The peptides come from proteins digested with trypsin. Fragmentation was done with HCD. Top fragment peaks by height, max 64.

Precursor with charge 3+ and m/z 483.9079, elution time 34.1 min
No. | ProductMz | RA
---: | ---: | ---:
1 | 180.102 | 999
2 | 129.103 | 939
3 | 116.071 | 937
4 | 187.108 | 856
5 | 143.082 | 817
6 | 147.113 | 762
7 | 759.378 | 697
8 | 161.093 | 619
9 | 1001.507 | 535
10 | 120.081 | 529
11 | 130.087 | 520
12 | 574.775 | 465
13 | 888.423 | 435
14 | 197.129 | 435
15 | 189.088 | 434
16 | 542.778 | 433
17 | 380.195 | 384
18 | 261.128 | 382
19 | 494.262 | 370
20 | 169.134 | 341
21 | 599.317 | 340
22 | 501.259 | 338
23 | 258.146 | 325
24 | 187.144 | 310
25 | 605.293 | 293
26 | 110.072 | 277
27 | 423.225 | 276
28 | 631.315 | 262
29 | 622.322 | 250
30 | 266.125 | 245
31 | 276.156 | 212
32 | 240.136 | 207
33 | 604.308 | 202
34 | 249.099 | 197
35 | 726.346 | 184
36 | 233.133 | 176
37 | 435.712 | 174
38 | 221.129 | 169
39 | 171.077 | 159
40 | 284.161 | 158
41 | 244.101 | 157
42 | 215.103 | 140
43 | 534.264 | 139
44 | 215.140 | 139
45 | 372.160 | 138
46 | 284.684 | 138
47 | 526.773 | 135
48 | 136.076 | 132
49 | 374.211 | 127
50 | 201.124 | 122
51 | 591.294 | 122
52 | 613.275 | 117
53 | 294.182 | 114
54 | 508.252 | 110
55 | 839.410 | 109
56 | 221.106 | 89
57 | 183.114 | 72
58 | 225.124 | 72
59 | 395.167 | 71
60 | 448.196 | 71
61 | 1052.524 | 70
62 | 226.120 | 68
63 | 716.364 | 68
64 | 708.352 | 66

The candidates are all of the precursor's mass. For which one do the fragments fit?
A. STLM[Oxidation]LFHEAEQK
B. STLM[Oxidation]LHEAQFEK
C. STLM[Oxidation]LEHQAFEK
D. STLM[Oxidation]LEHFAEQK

Candidate C. Tally of matched b and y ions: 7 for A, 10 for B, 13 for C and 10 for D.

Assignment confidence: 0.99
Interpreted peaks:
- y1, 147.113
- y2, 276.156
- y3, 423.225
- y4, 494.262
- y5, 622.322
- y6, 759.378
- y6 2+, 380.195
- y7, 888.423
- y8, 1001.507
- y8 2+, 501.259
- y9 2+, 574.775
- y10 2+, 631.315
- b2, 189.088
- y1-H2O, 129.103
- y1-NH3, 130.087
- y2-H2O, 258.146
- y5-H2O, 604.308
- y5-NH3, 605.293
- y7-H2O 2+, 435.712
- y9-CH4SO 2+, 542.778
- y10-CH4SO 2+, 599.317
- b2-H2O, 171.077
- b3-H2O, 284.161
- a2, 161.093
- internal TL-CO, 187.144
- internal TL-H2O, 197.129
- internal TL, 215.140
- internal LM[Oxidation]-CO, 233.133
- internal LM[Oxidation], 261.128
- internal HQ, 266.125
- internal LM[Oxidation]L, 374.211
- internal EHQ, 395.167
- internal LEHQ, 508.252
- imm(H), 110.072
- imm(F), 120.081